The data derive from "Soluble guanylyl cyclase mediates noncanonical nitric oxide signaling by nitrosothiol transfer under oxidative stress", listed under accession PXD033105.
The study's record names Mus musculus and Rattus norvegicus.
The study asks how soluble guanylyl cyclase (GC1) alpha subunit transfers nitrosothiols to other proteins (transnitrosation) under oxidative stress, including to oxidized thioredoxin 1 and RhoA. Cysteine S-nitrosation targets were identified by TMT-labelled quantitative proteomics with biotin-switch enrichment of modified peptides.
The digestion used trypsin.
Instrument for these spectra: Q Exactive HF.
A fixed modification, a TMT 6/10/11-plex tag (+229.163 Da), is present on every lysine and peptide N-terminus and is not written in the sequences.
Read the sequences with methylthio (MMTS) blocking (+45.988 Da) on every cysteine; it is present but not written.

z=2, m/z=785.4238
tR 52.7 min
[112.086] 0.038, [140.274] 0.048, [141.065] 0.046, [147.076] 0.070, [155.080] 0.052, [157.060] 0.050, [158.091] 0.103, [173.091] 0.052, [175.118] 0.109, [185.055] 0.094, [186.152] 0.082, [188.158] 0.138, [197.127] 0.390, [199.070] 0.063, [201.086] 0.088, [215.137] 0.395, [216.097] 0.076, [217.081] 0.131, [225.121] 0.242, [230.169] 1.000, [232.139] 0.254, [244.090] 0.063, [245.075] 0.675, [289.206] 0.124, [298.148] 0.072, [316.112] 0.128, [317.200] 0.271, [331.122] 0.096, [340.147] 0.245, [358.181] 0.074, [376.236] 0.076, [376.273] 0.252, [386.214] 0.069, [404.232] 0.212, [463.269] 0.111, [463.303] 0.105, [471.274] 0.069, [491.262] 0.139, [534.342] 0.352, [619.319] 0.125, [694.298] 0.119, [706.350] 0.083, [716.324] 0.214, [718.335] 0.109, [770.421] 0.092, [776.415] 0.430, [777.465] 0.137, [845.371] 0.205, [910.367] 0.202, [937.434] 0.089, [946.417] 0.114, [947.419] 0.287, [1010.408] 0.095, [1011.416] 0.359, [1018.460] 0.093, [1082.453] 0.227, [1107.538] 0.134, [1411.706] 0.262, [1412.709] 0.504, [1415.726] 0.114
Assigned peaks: y1 +K 376.273; y2 +S 463.303; y3 +A 534.342; y6 +GSV 777.465; b1 +S 317.200; b2 +S 404.232; b3 +S 491.262; b4 +Q 619.319; b5 +S 706.350; b8 +SGS 937.434; b10 +VA 1107.538; a1 289.206; a2 376.236; a3 463.269; parent-H2O++ 776.415; whole tag 230.169
Leading candidate: SSSQSSGSVASK - 0.99
PTMs: only the fixed ones; Monoisotopic mass: 1568.8412 Da; Precursor error: -5.2 ppm; Explained intensity: 34%; Cleavages seen: 10 of 11; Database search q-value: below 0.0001